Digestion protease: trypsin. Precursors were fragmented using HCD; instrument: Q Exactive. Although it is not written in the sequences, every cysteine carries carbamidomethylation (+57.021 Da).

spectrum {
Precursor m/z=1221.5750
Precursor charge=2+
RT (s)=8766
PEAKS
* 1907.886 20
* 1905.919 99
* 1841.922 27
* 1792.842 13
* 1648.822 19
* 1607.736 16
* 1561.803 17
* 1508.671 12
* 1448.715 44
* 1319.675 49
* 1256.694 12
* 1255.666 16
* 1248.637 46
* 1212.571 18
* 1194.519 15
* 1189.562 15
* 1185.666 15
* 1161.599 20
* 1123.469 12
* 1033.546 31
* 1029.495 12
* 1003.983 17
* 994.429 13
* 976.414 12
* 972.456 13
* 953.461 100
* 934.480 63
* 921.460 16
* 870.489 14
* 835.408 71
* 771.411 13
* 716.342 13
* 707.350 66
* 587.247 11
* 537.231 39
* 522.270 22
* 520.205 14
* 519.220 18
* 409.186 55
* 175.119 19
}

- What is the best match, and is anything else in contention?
  1. GYSQTPCSLEASQVVQGQISM(ox)R (prob. 0.99)

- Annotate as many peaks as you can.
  [(175.119, "y1 +R"), (409.186, "y3 +SM(ox)"), (522.270, "y4 +I"), (707.350, "y6 +GQ"), (835.408, "y7 +Q"), (934.480, "y8 +V"), (1033.546, "y9 +V"), (1161.599, "y10 +Q"), (1248.637, "y11 +S"), (1319.675, "y12 +A"), (1448.715, "y13 +E"), (1561.803, "y14 +L"), (1648.822, "y15 +S"), (1905.919, "y17 +PC"), (953.461, "y17^2"), (1003.983, "y18^2 +T"), (537.231, "b5"), (994.429, "b9"), (1123.469, "b10 +E"), (1194.519, "b11 +A"), (1508.671, "b14 +SQV"), (1607.736, "b15 +V"), (771.411, "y7-CH4SO"), (716.342, "y13-NH3^2"), (1841.922, "y17-CH4SO"), (921.460, "y17-CH4SO^2"), (519.220, "b5-H2O"), (520.205, "b5-NH3"), (976.414, "b9-H2O"), (1212.571, "prec-H2O^2"), (587.247, "internal PCSLE")]

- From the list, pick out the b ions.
  b5, b9, b10, b11, b14 and b15.

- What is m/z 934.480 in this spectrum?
  The m/z 934.480 peak is y8, meaning the last 8 residues (VQGQISMR), charge 1+.